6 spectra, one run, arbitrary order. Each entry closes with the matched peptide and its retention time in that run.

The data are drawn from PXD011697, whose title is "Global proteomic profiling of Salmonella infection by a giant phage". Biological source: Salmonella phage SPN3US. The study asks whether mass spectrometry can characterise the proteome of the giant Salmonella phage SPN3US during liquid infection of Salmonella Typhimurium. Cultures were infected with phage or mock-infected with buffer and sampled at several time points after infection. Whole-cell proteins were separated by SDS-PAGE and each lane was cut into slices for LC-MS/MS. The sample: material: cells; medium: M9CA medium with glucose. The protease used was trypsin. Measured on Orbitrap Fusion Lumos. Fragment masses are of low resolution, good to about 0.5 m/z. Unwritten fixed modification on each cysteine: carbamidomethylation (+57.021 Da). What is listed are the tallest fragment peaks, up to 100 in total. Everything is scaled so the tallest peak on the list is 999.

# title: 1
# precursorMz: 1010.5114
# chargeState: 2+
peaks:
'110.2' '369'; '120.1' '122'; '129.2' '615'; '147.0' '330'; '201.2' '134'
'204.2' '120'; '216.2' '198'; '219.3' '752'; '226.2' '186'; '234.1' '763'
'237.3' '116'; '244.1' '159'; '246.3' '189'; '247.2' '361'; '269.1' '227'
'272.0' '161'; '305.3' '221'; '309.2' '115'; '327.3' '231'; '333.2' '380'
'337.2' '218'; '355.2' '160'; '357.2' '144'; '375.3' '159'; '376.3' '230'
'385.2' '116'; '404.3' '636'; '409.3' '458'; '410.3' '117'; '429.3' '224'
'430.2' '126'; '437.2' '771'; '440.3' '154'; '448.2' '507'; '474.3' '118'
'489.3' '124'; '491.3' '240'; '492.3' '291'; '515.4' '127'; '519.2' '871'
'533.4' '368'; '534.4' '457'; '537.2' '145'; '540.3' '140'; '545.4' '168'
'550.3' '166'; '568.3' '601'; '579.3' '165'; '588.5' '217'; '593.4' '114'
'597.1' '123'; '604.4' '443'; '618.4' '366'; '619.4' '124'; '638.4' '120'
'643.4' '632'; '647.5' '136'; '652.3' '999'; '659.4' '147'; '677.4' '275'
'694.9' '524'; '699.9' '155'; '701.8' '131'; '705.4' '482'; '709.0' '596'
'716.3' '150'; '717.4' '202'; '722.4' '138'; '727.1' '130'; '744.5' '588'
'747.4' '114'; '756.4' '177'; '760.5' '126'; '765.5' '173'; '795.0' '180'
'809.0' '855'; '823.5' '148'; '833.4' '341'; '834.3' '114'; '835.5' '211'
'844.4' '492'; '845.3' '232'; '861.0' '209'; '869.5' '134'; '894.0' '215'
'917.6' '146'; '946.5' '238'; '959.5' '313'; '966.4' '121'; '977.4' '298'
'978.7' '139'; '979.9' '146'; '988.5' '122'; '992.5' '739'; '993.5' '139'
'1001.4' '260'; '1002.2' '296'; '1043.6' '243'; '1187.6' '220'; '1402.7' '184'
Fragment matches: 652.3 [b12++], 809.0 [b15++], 437.2 [b4], 234.1 [y2], 404.3 [y4], 129.2 [y1-H2O], 568.3 [b5], 709.0 [b13++], 744.5 [b14++], 844.4 [b16++], 705.4 [b6], 409.3 [a4], 604.4 [y6], 333.2 [y3], 110.2 [Imm-H], 533.4 [y5], 833.4 [b7], 147.0 [y1], 959.5 [b9-H2O], 977.4 [b9], 677.4 [a6], 1001.4 [precursor-H2O++], 1043.6 [y10], 946.5 [y9], 1187.6 [y12], 861.0 [y16++], 717.4 [y7], 550.3 [b5-H2O], 917.6 [y17++], 540.3 [a5], 727.1 [y14++], 515.4 [y5-H2O], 834.3 [b7 M+1]
Assignment: VSLHMHQGSPTQIAEAVSK [0.90]
Eluted at 54.8 min

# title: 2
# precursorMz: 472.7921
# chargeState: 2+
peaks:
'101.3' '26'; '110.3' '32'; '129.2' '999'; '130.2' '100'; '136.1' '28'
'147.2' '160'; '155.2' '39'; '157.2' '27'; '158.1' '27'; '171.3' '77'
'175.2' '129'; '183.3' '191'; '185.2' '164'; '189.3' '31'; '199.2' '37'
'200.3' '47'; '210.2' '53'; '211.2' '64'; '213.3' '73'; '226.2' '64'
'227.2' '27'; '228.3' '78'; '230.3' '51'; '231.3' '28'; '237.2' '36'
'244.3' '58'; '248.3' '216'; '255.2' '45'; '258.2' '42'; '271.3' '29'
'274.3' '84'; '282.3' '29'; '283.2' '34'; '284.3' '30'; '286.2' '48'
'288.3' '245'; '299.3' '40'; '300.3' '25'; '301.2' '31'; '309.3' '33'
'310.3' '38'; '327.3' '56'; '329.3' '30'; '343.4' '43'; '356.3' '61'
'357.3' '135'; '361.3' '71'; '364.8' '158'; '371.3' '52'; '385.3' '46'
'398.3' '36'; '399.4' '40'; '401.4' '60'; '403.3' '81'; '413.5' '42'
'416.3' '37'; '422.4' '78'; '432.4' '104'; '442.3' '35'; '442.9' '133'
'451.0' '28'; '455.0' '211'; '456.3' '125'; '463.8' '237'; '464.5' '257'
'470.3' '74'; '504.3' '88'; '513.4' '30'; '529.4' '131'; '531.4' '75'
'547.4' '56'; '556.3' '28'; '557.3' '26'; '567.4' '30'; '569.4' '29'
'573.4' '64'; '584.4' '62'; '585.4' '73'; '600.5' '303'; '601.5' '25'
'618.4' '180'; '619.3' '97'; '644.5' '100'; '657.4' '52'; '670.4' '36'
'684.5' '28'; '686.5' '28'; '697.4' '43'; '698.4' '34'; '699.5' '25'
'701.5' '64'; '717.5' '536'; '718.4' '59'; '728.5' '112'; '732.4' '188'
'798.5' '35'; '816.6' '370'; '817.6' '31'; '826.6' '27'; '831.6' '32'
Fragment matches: 129.2 [y1-H2O], 717.5 [y7], 816.6 [y8], 463.8 [precursor-H2O++], 248.3 [y2], 618.4 [y6], 147.2 [y1], 529.4 [y5-H2O], 432.4 [y4], 619.3 [y6 M+1], 274.3 [y5++], 228.3 [b2], 361.3 [y3], 211.2 [b2-NH3], 584.4 [b6], 718.4 [y7 M+1], 327.3 [b3], 547.4 [y5], 210.2 [b2-H2O], 200.3 [a2], 697.4 [b7], 299.3 [a3], 310.3 [b3-NH3], 398.3 [b4], 309.3 [b3-H2O], 817.6 [y8 M+1], 513.4 [b5], 567.4 [b6-NH3], 101.3 [a1]
Assignment: KVVADAITK [0.99]
Eluted at 33.1 min

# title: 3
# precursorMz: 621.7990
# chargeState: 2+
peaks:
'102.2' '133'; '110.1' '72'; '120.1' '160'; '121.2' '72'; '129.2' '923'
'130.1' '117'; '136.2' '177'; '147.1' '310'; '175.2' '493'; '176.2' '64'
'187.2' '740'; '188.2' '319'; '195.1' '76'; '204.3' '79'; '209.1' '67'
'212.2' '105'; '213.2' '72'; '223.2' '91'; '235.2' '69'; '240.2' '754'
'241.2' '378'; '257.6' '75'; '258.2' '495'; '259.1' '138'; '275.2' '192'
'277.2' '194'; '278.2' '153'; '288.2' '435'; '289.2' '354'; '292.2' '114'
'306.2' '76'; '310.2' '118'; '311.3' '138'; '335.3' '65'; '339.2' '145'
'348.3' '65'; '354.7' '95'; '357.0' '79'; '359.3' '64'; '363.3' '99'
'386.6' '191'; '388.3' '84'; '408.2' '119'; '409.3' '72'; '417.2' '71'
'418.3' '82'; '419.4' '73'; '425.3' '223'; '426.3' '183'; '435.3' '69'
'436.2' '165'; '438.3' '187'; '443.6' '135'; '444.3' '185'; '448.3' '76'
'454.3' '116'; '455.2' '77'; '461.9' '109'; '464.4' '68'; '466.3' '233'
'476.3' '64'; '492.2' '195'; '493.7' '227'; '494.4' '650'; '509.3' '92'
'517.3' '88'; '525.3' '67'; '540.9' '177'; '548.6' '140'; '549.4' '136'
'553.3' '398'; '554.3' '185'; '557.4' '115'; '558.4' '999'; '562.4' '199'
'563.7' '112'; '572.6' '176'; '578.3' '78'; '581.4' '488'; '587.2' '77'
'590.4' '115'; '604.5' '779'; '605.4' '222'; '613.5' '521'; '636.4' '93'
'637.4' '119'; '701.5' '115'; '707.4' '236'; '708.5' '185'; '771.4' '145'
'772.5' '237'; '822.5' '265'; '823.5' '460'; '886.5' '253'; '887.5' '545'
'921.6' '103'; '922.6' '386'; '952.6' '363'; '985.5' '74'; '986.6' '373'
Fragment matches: 240.2 [b2-H2O], 258.2 [b2], 175.2 [y1], 288.2 [y2], 553.3 [y4], 886.5 [y7], 425.3 [y3], 554.3 [y4 M+1], 339.2 [b3-H2O], 771.4 [y6], 102.2 [a1], 408.2 [y3-NH3], 454.3 [b4-H2O], 557.4 [y9++], 985.5 [y8], 110.1 [Imm-H], 525.3 [b5-H2O]
Assignment: EQVDAM(+15.99)QHLR [0.99]
Eluted at 32.1 min

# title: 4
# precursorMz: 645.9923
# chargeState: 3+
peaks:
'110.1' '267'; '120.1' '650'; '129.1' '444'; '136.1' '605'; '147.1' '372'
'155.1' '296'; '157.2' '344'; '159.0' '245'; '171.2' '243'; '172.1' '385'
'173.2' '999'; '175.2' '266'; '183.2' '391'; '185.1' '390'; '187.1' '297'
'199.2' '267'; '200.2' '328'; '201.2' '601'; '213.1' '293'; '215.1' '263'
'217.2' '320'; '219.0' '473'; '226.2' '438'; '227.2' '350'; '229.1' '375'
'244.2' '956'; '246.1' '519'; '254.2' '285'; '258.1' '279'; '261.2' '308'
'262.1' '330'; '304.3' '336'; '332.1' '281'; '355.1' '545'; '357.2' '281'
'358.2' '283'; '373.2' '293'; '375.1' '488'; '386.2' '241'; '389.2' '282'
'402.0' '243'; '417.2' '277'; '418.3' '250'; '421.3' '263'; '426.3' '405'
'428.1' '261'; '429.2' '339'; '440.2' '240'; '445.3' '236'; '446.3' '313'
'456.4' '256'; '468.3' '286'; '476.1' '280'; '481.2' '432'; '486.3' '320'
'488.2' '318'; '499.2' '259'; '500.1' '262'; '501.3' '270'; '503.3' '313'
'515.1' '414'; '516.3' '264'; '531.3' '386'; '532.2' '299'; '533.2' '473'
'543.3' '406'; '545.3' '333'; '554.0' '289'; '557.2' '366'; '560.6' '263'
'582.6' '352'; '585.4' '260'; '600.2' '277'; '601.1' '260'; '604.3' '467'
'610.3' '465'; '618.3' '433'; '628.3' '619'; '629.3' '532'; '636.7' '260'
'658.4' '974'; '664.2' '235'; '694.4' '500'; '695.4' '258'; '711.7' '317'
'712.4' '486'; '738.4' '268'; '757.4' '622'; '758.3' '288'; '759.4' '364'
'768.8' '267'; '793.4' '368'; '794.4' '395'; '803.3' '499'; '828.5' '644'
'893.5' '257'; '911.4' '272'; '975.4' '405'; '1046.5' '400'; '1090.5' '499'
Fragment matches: 658.4 [y6], 244.2 [y2], 828.5 [y8], 757.4 [y7], 246.1 [a2], 375.1 [b3], 129.1 [y1-H2O], 481.2 [b9++], 543.3 [y5], 975.4 [y9], 1046.5 [y10], 147.1 [y1], 759.4 [b7-H2O], 486.3 [y4], 488.2 [y9++], 446.3 [b4], 187.1 [y3++], 373.2 [y3], 758.3 [y7 M+1], 468.3 [y4-H2O], 357.2 [b3-H2O], 428.1 [b4-H2O], 664.2 [b6]
Assignment: CLTAMSLLAM(+15.99)AVDGLEPK [0.99]
Eluted at 118.3 min

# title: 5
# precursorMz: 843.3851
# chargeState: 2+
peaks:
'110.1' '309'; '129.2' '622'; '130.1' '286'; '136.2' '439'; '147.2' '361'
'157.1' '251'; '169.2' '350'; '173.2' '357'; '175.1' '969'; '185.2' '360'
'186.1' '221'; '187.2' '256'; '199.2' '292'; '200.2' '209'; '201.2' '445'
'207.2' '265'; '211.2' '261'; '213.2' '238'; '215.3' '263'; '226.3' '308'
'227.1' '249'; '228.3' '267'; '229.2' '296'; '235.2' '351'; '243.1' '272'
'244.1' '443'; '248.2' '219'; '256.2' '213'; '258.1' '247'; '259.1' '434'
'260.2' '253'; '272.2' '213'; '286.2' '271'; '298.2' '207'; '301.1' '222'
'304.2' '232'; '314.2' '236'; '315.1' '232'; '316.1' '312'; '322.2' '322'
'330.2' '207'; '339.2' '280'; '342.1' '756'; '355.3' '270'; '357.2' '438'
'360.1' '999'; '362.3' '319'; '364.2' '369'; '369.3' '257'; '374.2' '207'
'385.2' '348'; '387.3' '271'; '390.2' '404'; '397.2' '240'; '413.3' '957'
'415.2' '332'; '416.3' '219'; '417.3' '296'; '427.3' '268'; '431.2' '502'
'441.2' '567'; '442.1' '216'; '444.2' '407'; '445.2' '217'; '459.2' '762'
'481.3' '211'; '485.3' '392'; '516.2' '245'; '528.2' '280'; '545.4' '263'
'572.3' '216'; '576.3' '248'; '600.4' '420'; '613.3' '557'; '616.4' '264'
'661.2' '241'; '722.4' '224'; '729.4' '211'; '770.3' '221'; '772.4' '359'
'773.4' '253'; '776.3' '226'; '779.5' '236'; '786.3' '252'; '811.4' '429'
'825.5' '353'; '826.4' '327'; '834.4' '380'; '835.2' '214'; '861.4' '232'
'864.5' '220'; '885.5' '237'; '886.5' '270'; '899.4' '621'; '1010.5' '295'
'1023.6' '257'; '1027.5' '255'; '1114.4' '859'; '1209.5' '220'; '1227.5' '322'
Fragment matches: 360.1 [b3], 175.1 [y1], 1114.4 [y9], 459.2 [b4], 342.1 [b3-H2O], 899.4 [y7], 441.2 [b4-H2O], 613.3 [y4], 431.2 [a4], 136.2 [Imm-Y], 259.1 [b2], 485.3 [y3], 834.4 [precursor-H2O++], 322.2 [y2], 1227.5 [y10], 1010.5 [y8-NH3], 1027.5 [y8], 157.1 [y1-H2O], 304.2 [y2-H2O], 770.3 [b7-NH3], 572.3 [b5]
Assignment: (-17.03)-QM(+15.99)TVLSQGNDQYFR [0.99]
Eluted at 63.6 min

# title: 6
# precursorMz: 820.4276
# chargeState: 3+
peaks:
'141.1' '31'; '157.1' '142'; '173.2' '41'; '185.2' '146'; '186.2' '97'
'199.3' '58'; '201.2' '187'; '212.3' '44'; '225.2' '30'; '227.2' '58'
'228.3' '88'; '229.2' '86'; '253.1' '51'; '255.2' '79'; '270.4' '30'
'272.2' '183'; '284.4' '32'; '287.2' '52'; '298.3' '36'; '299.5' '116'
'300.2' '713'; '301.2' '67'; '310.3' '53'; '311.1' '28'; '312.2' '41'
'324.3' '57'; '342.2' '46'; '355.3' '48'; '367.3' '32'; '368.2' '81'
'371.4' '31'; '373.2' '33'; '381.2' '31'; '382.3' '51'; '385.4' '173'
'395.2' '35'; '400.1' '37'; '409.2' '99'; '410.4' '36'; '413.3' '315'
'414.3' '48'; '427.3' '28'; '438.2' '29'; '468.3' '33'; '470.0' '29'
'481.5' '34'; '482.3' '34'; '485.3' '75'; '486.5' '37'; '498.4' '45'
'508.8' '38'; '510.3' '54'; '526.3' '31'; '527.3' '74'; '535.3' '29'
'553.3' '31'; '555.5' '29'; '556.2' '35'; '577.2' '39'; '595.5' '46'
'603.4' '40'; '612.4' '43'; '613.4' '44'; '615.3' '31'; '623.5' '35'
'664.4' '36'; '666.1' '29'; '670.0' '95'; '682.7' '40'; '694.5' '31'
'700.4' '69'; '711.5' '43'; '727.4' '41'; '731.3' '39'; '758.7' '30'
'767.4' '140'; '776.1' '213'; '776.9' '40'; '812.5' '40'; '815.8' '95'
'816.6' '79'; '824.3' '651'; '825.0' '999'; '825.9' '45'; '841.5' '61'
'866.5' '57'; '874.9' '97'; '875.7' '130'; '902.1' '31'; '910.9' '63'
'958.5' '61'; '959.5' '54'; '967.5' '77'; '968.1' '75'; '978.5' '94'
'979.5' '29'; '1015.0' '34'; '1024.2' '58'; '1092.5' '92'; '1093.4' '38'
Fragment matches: 300.2 [b3], 824.3 [y14++], 413.3 [b4], 776.1 [y13++], 272.2 [y2], 185.2 [b2], 157.1 [a2 or y1-H2O], 767.4 [y13-NH3++ or y13-H2O++], 874.9 [y15++], 670.0 [y11++], 978.5 [y8], 1092.5 [y9], 967.5 [y17++], 485.3 [y4], 841.5 [y7], 414.3 [b4 M+1], 711.5 [b7], 812.5 [b8], 1093.4 [y9 M+1], 395.2 [b4-H2O], 526.3 [b5], 979.5 [y8 M+1]
Assignment: ALDILNATPPDVFNHNLENVPR [0.99]
Eluted at 85.2 min